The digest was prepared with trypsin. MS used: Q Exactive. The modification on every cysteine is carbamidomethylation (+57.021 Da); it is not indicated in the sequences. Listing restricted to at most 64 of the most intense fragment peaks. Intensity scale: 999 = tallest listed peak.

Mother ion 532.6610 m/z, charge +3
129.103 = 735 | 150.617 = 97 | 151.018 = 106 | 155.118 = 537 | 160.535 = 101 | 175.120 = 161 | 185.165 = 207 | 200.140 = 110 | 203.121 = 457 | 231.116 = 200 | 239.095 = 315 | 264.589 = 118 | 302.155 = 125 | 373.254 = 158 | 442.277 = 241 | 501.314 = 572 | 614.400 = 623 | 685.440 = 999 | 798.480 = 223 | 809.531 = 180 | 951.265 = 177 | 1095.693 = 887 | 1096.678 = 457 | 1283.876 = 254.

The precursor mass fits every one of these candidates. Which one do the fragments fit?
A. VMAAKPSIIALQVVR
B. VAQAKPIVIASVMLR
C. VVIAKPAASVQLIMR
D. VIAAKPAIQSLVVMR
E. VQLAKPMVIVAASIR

VMAAKPSIIALQVVR, listed as A.

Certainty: high
Marked peaks: {"y1+": 175.120, "y3+": 373.254, "y4+": 501.314, "y5+": 614.400, "y6+": 685.440, "y10+": 1095.693, "b2+": 231.116, "b3+": 302.155, "a2+": 203.121, "int(AK)": 200.140}